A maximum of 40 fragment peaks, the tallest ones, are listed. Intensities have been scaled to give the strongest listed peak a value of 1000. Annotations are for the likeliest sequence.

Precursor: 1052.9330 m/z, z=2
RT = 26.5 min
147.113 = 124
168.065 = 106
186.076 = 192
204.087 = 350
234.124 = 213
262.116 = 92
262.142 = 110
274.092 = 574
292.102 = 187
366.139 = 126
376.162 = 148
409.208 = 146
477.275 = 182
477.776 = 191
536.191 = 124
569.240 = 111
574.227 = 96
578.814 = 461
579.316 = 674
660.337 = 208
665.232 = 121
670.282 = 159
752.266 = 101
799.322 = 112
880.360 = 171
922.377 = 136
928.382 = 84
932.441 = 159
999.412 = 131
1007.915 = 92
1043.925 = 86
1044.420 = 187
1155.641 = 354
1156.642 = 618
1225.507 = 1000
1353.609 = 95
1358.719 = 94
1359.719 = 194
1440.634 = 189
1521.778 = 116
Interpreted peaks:
| m/z | ion |
|---|---|
| 147.113 | y1 |
| 234.124 | a2 |
| 262.116 | b2 |
| 262.142 | y2 |
| 376.162 | b3 |
| 409.208 | y3 |
| 536.191 | b4 |
| 569.240 | y4 |
| 665.232 | b5 |
| 670.282 | y5 |
| 752.266 | b6 |
| 799.322 | y6 |
| 880.360 | b7 |
| 922.377 | b15(2+) |
| 928.382 | y7 |
| 999.412 | y8 |
| 1043.925 | precursor-H2O(2+) |
| 1044.420 | precursor-NH3(2+) |
| 1225.507 | y10 |
| 1353.609 | y11 |
| 1440.634 | y12 |
Call: [+57.0215]-GFNC[+57.0215]ESKPEAEETC[+57.0215]FDK
Reliability: 0.75
Other candidates: -
Observed mass: 2103.851 Da

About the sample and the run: Sample: Homo sapiens. The study asks whether fibronectin fibril formation starts with an enzyme-dependent step before force transmission, namely fibronectin oxidation by lysyl oxidase family members. Mass spectrometry was used to detect oxidation of lysine residues on fibronectin. Digestion protease: trypsin. Fragmentation type: HCD.